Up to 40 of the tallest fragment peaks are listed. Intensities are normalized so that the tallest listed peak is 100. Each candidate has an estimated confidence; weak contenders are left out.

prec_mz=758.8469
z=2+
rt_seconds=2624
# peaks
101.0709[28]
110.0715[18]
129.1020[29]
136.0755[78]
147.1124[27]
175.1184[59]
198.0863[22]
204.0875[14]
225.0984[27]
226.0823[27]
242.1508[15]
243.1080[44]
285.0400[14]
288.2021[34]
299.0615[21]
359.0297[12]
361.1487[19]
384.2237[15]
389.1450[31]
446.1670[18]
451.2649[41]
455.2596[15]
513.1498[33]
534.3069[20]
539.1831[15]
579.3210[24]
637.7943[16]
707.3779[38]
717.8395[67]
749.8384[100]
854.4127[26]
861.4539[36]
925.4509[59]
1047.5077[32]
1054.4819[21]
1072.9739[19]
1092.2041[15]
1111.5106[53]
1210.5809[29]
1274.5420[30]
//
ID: QNYGEAM(ox)QQYIR
Est. probability: 99%
Modified residues: oxidation on M7
Monoisotopic mass: 1515.6776 Da
Error: +1.1 ppm
Matched intensity: 64%
Backbone bonds with an ion: 10 of 11
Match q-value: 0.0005
Stretches of unproven order: Q1-N2
Ion assignments: 101.0709: a1+, 136.0755: Imm-Y, 175.1184: y1+, 225.0984: b2-H2O+, 226.0823: b2-NH3+, 243.1080: b2+, 288.2021: y2+, 389.1450: b3-NH3+, 446.1670: b4-NH3+, 451.2649: y3+, 579.3210: y4+, 637.7943: y10++, 707.3779: y5+, 749.8384: p-H2O++, 854.4127: y6+, 861.4539: y7-CH4SO+, 925.4509: y7+, 1054.4819: y8+, 1111.5106: y9+, 1210.5809: y10-CH4SO+

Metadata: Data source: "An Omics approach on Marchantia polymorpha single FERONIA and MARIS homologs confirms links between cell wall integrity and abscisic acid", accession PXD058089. The specimen is from Marchantia polymorpha. Recorded for this sample: run type: fraction series; material: thallus with rhizoids; pooled conditions: Tak-1, Tak-2, Mpfer-1, Mpmri-1; extract: strong cation exchange fractionation; fraction: SCX fraction 5. Proteolytic enzyme: trypsin. Instrument and fragmentation method: Q Exactive Plus, HCD.